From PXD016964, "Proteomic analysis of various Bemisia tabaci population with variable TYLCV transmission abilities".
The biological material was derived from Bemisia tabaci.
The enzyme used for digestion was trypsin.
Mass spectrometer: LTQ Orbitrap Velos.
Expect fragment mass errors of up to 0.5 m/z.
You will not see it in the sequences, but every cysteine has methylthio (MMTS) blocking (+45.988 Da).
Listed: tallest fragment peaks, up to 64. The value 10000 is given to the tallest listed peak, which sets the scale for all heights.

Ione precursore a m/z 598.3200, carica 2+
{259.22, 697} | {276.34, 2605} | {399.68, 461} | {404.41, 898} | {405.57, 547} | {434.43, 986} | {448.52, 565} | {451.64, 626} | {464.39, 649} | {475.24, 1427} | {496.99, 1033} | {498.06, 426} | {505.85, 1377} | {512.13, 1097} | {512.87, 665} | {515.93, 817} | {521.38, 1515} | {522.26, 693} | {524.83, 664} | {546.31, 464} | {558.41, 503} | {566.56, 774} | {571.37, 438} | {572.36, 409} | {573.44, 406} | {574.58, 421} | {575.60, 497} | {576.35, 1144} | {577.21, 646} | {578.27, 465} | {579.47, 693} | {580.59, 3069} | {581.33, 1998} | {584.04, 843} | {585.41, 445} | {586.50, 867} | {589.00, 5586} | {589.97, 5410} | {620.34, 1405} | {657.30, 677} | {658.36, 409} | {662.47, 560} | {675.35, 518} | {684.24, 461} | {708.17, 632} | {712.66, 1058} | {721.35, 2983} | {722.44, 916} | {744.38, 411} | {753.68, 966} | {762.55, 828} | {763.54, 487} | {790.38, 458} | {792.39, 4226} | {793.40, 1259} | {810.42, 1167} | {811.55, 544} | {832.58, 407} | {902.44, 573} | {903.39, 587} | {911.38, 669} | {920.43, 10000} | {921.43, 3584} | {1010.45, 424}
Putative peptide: FQQATVSSSLK, 99%
Modifications: none
Elemental formula: C52H86N14O18
Monoisotopic mass: 1194.6245 Da
Precursor mass error: +0.8 ppm
Bond coverage: 7 of 10
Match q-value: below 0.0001
Taxon: Bemisia tabaci
Measured neutral mass: 1194.625 Da
Order taken from the database: S8-K11
Fragment annotation:
{259.22, 697} [b2-NH3] | {276.34, 2605} [b2] | {399.68, 461} [?] | {404.41, 898} [b3] | {405.57, 547} [?] | {434.43, 986} [y4] | {448.52, 565} [?] | {451.64, 626} [?] | {464.39, 649} [?] | {475.24, 1427} [b4] | {496.99, 1033} [?] | {498.06, 426} [?] | {505.85, 1377} [?] | {512.13, 1097} [?] | {512.87, 665} [?] | {515.93, 817} [y10-H2O²⁺] | {521.38, 1515} [y5] | {522.26, 693} [y5 iso1] | {524.83, 664} [y10²⁺] | {546.31, 464} [?] | {558.41, 503} [b5-H2O] | {566.56, 774} [?] | {571.37, 438} [?] | {572.36, 409} [?] | {573.44, 406} [?] | {574.58, 421} [?] | {575.60, 497} [?] | {576.35, 1144} [b5] | {577.21, 646} [?] | {578.27, 465} [?] | {579.47, 693} [?] | {580.59, 3069} [?] | {581.33, 1998} [?] | {584.04, 843} [?] | {585.41, 445} [?] | {586.50, 867} [?] | {589.00, 5586} [prec-H2O²⁺] | {589.97, 5410} [?] | {620.34, 1405} [y6] | {657.30, 677} [b6-H2O] | {658.36, 409} [?] | {662.47, 560} [?] | {675.35, 518} [b6] | {684.24, 461} [?] | {708.17, 632} [?] | {712.66, 1058} [?] | {721.35, 2983} [y7] | {722.44, 916} [y7 iso1] | {744.38, 411} [b7-H2O] | {753.68, 966} [?] | {762.55, 828} [b7] | {763.54, 487} [b7 iso1] | {790.38, 458} [?] | {792.39, 4226} [y8] | {793.40, 1259} [y8 iso1] | {810.42, 1167} [?] | {811.55, 544} [?] | {832.58, 407} [?] | {902.44, 573} [y9-H2O] | {903.39, 587} [?] | {911.38, 669} [?] | {920.43, 10000} [y9] | {921.43, 3584} [y9 iso1] | {1010.45, 424} [?]